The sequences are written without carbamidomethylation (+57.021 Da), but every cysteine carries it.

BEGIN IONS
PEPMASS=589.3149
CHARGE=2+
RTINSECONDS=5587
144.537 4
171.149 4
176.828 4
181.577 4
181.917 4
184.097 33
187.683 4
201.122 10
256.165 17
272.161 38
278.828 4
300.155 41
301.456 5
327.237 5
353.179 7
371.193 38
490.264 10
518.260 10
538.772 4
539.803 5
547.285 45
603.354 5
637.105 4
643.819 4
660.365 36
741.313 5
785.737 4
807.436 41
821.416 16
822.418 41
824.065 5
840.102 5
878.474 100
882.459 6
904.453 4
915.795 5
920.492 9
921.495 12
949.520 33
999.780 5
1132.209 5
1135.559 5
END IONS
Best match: K[Succinyl]AAFLGSEVR [99%]
Modifications: succinylation on K1
Molecular formula: C52H84N14O17
Cleavages seen: 7 of 9
From protein: Cytochrome b-c1 complex subunit 1, mitochondrial (COR1, P07256)
Protein positions: 241-250
Taxon: Saccharomyces cerevisiae
Residues the ladder does not order: S7-E8, V9-R10
Fragment assignments: 201.122 -> a1; 272.161 -> a2; 300.155 -> b2; 353.179 -> b3-H2O; 371.193 -> b3; 490.264 -> y4; 518.260 -> b4; 547.285 -> y5; 660.365 -> y6; 807.436 -> y7; 878.474 -> y8; 904.453 -> b8; 949.520 -> y9

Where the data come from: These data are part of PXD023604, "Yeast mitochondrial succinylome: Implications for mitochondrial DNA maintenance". The material is from Saccharomyces cerevisiae. Sample conditions: material: mitochondria (mitoplasts); genotype: wild type; extract: anti-succinyllysine enrichment. The peptides result from digestion with trypsin. Peptides were fragmented with HCD and the spectra were recorded on LTQ Orbitrap Elite.